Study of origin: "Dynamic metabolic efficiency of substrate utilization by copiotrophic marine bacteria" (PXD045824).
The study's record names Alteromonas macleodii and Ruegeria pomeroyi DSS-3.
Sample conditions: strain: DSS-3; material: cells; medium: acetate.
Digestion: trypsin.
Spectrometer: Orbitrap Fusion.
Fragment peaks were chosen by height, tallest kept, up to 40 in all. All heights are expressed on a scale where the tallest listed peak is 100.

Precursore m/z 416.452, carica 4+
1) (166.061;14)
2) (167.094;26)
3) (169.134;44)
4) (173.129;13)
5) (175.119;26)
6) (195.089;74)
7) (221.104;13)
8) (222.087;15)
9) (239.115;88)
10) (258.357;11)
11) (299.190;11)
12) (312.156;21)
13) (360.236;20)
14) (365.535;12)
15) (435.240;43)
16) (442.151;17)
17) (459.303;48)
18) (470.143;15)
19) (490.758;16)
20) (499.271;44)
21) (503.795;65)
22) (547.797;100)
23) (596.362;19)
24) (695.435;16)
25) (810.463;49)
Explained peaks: 175.119 is y1, 435.240 is y8^2+, 499.271 is y9^2+, 547.797 is y10^2+, 365.535 is y10^3+, 470.143 is b4, 490.758 is y9-NH3^2+, 442.151 is a4
Top candidate: C[+57.0215]GDHVPQARPQNAGR, strong
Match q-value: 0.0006 | Organism: Ruegeria pomeroyi | Precursor neutral mass: 1661.779 Da | Order not fixed by the main ion series: C1-H4, A8-G14
Probable second peptide in the scan: THPVDVHVGKR, 3+, precursor 415.57. Ions: 239.115 is b2, 360.236 is y3, 459.303 is y4, 596.362 is y5, 695.435 is y6, 810.463 is y7